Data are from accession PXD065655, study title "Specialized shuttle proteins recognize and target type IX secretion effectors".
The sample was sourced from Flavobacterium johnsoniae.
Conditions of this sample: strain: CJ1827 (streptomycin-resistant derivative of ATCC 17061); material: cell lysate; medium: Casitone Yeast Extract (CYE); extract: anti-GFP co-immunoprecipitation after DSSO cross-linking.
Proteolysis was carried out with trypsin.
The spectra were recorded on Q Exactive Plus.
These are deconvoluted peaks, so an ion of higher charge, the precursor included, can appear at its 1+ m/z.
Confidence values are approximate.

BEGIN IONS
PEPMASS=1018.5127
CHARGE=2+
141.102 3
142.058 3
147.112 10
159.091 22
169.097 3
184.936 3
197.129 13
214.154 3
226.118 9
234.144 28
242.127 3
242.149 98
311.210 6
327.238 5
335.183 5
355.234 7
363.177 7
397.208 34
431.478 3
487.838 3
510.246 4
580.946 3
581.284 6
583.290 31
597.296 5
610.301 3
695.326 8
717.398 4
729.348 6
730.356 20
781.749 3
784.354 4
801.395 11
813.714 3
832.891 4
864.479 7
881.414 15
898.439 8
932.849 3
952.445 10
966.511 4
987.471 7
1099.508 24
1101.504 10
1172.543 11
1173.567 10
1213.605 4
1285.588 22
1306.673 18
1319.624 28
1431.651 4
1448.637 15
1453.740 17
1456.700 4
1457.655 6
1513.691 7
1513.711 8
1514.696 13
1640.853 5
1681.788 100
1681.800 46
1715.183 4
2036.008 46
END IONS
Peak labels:
  141.102 PA-CO internal
  147.112 y1
  159.091 imm(W)
  169.097 PA internal
  214.154 a3
  226.118 PAG internal
  234.144 y2
  242.149 b3
  327.238 a4
  355.234 b4
  363.177 PAGH internal
  397.208 y3
  510.246 PAGHF internal
  581.284 PAGHFA internal
  583.290 y4
  717.398 b8
  730.356 y5
  784.354 y6-NH3
  801.395 y6
  832.891 y14-NH3++
  864.479 b9
  987.471 y7
  1101.504 y8
  1172.543 y9
  1306.673 b13
  1319.624 y10
  1453.740 b14
  1456.700 y11
  1513.711 y12
  1681.788 y14
  2036.008 prec
Call: GAILPAGHFANWAFWYSK (very high)
Theoretical neutral mass: 2035.0105 Da
Mass error: +0.2 ppm
Backbone bonds with an ion: 14 of 17
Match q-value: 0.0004
Order taken from the database: G1-I3, P5-A6